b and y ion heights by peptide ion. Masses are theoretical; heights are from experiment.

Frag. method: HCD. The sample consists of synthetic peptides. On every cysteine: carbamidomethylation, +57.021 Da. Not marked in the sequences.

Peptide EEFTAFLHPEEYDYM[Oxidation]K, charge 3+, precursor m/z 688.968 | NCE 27
	147.113	8 = y(1)
	259.092	38 = b(2)
	294.148	7 = y(2)
	406.161	4 = b(3)
	457.212	19 = y(3)
	507.209	2 = b(4)
	545.724	20 = y(8)(2+)
	572.238	4 = y(4)
	614.253	34 = y(9)(2+)
	670.795	18 = y(10)(2+)
	735.302	4 = y(5)
	744.329	68 = y(11)(2+)
	779.848	100 = y(12)(2+)
	830.372	75 = y(13)(2+)
	864.344	5 = y(6)
	903.906	51 = y(14)(2+)
	968.427	3 = y(15)(2+)
	993.387	2 = y(7)
	1090.440	62 = y(8)
	1227.499	8 = y(9)
	1340.583	2 = y(10)

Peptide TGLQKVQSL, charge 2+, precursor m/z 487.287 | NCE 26
	132.102	35 = y(1)
	159.076	38 = b(2)
	219.134	100 = y(2)
	272.160	31 = b(3)
	347.193	9 = y(3)
	351.711	4 = y(6)(2+)
	378.224	9 = b(7)(2+)
	400.219	25 = b(4)
	408.253	40 = y(7)(2+)
	421.740	26 = b(8)(2+)
	436.764	6 = y(8)(2+)
	528.314	12 = b(5)
	574.356	53 = y(5)
	627.382	34 = b(6)
	702.414	95 = y(6)
	755.441	82 = b(7)
	815.499	26 = y(7)
	842.473	30 = b(8)
	872.520	21 = y(8)

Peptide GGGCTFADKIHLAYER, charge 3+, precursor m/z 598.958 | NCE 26
	175.119	12 = y(1)
	332.102	12 = b(4)
	394.706	18 = y(6)(2+)
	467.225	12 = y(3)
	515.296	18 = y(8)(2+)
	538.262	41 = y(4)
	572.764	35 = b(11)(2+)
	608.328	47 = y(10)(2+)
	629.306	18 = b(12)(2+)
	651.346	35 = y(5)
	681.862	76 = y(11)(2+)
	732.386	100 = y(12)(2+)
	788.405	24 = y(6)
	810.877	12 = b(15)(2+)
	812.401	12 = y(13)(2+)
	840.912	12 = y(14)(2+)
	901.489	6 = y(7)
	1007.461	12 = b(10)

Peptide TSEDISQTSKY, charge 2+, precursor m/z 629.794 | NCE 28
	182.081	14 = y(1)
	189.087	63 = b(2)
	310.176	20 = y(2)
	318.130	7 = b(3)
	397.208	20 = y(3)
	433.157	51 = b(4)
	498.256	30 = y(4)
	535.754	5 = y(9)(2+)
	539.257	2 = b(10)(2+)
	546.241	18 = b(5)
	579.270	5 = y(10)(2+)
	626.314	15 = y(5)
	633.273	3 = b(6)
	713.346	100 = y(6)
	761.331	5 = b(7)
	826.430	30 = y(7)
	862.379	4 = b(8)
	941.457	56 = y(8)
	949.411	3 = b(9)
	1070.500	62 = y(9)
	1077.506	2 = b(10)
	1157.532	15 = y(10)

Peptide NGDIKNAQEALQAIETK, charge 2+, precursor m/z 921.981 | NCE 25
	147.113	6 = y(1)
	248.160	34 = y(2)
	377.203	42 = y(3)
	490.287	24 = y(4)
	528.278	45 = b(5)
	561.324	34 = y(5)
	642.321	16 = b(6)
	689.383	40 = y(6)
	713.358	26 = b(7)
	802.467	29 = y(7)
	836.449	22 = y(15)(2+)
	841.416	11 = b(8)
	864.960	35 = y(16)(2+)
	873.504	32 = y(8)
	970.459	20 = b(9)
	1002.547	45 = y(9)
	1041.496	14 = b(10)
	1130.605	61 = y(10)
	1154.580	19 = b(11)
	1201.642	51 = y(11)
	1282.639	17 = b(12)
	1315.685	100 = y(12)
	1353.676	21 = b(13)
	1466.760	26 = b(14)

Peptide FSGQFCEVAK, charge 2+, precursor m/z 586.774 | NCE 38
	147.113	66 = y(1)
	218.150	75 = y(2)
	235.108	65 = b(2)
	292.129	5 = b(3)
	317.218	51 = y(3)
	377.184	4 = y(6)(2+)
	420.188	21 = b(4)
	441.213	3 = y(7)(2+)
	446.261	38 = y(4)
	606.292	78 = y(5)
	753.360	100 = y(6)
	881.419	8 = y(7)
	938.440	55 = y(8)
	1025.472	49 = y(9)

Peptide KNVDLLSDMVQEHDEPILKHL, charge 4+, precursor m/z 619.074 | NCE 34
	132.102	10 = y(1)
	243.145	5 = b(2)
	269.161	89 = y(2)
	342.214	13 = b(3)
	360.742	7 = y(6)(2+)
	385.724	4 = b(7)(2+)
	397.256	15 = y(3)
	443.237	2 = b(8)(2+)
	457.241	27 = b(4)
	486.596	3 = y(12)(3+)
	510.340	10 = y(4)
	530.277	3 = y(13)(3+)
	551.306	9 = y(9)(2+)
	568.619	1 = y(14)(3+)
	570.325	100 = b(5)
	615.828	5 = y(10)(2+)
	623.424	3 = y(5)
	679.857	12 = y(11)(2+)
	683.409	22 = b(6)
	720.477	11 = y(6)
	729.391	25 = y(12)(2+)
	770.441	4 = b(7)
	794.911	13 = y(13)(2+)
	812.885	3 = b(14)(2+)
	849.519	3 = y(7)
	852.425	12 = y(14)(2+)
	877.407	3 = b(15)(2+)
	885.468	16 = b(8)
	895.941	25 = y(15)(2+)
	952.483	3 = y(16)(2+)
	964.546	4 = y(8)
	1016.508	4 = b(9)
	1101.605	4 = y(9)
	1230.648	2 = y(10)

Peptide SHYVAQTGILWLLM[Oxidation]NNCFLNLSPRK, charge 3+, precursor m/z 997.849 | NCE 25
	225.098	100 = b(2)
	388.162	57 = b(3)
	400.267	17 = y(3)
	487.230	27 = b(4)
	487.299	23 = y(4)
	558.267	13 = b(5)
	686.326	7 = b(6)
	714.426	10 = y(6)
	827.510	7 = y(7)
	957.479	7 = b(9)
	974.578	7 = y(8)
	1018.034	7 = y(16)(2+)
	1070.563	10 = b(10)
	1083.019	7 = b(18)(2+)
	1103.087	13 = y(18)(2+)
	1153.611	13 = y(19)(2+)
	1217.640	13 = y(20)(2+)
	1253.159	43 = y(21)(2+)
	1256.642	7 = b(11)
	1302.693	17 = y(22)(2+)
	1384.225	60 = y(23)(2+)
	1622.814	10 = y(13)

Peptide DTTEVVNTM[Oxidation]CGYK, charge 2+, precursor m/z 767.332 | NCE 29
	147.113	9 = y(1)
	217.082	17 = b(2)
	310.176	5 = y(2)
	318.130	7 = b(3)
	367.198	7 = y(3)
	445.181	3 = y(7)(2+)
	447.172	51 = b(4)
	494.715	2 = y(8)(2+)
	527.228	18 = y(4)
	544.249	1 = y(9)(2+)
	546.241	30 = b(5)
	645.309	6 = b(6)
	659.294	1 = y(11)(2+)
	674.264	13 = y(5)
	775.311	23 = y(6)
	860.400	1 = b(8)
	889.354	81 = y(7)
	988.423	100 = y(8)
	1007.435	1 = b(9)
	1087.491	43 = y(9)
	1216.534	15 = y(10)
	1317.581	6 = y(11)

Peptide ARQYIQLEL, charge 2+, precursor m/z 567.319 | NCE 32
	132.102	17 = y(1)
	228.146	3 = b(2)
	260.137	1 = b(4)(2+)
	261.145	7 = y(2)
	316.679	7 = b(5)(2+)
	356.204	4 = b(3)
	374.229	3 = y(3)
	380.709	12 = b(6)(2+)
	437.251	5 = b(7)(2+)
	519.267	25 = b(4)
	632.352	48 = b(5)
	760.410	100 = b(6)
	873.494	47 = b(7)
	1002.537	22 = b(8)

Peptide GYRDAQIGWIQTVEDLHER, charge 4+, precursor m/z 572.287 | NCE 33
	175.119	14 = y(1)
	221.114	4 = y(3)(2+)
	277.656	7 = y(4)(2+)
	282.132	5 = b(5)(2+)
	304.162	16 = y(2)
	335.169	4 = y(5)(2+)
	346.162	8 = b(6)(2+)
	377.193	3 = b(3)
	399.691	7 = y(6)(2+)
	402.704	1 = b(7)(2+)
	431.214	3 = b(8)(2+)
	441.220	25 = y(3)
	449.225	8 = y(7)(2+)
	492.220	8 = b(4)
	499.749	17 = y(8)(2+)
	524.254	7 = b(9)(2+)
	554.305	40 = y(4)
	563.257	13 = b(5)
	563.778	12 = y(9)(2+)
	620.320	14 = y(10)(2+)
	637.318	1 = y(16)(3+)
	669.331	34 = y(5)
	691.316	100 = b(6)
	713.360	3 = y(11)(2+)
	741.870	6 = y(12)(2+)
	798.374	63 = y(6)
	804.400	18 = b(7)
	861.421	50 = b(8)
	897.442	41 = y(7)
	998.490	63 = y(8)
	1047.501	23 = b(9)
	1126.549	29 = y(9)
	1160.585	2 = b(10)
	1239.633	7 = y(10)

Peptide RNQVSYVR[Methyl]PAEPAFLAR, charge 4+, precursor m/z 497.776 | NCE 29
	175.119	6 = y(1)
	200.109	3 = b(3)(2+)
	246.156	9 = y(2)
	249.643	2 = b(4)(2+)
	253.658	4 = y(4)(2+)
	271.151	3 = b(2)
	293.159	4 = b(5)(2+)
	337.703	15 = y(6)(2+)
	359.240	16 = y(3)
	399.210	22 = b(3)
	497.609	1 = y(13)(3+)
	498.278	8 = b(4)
	506.309	38 = y(4)
	509.283	2 = b(8)(2+)
	571.327	2 = y(10)(2+)
	577.346	12 = y(5)
	585.310	3 = b(5)
	593.328	6 = b(10)(2+)
	620.862	6 = y(11)(2+)
	657.849	100 = b(11)(2+)
	674.398	11 = y(6)
	702.393	14 = y(12)(2+)
	706.376	1 = b(12)(2+)
	741.894	25 = b(13)(2+)
	745.909	23 = y(13)(2+)
	748.374	2 = b(6)
	795.444	1 = y(14)(2+)
	815.428	5 = b(14)(2+)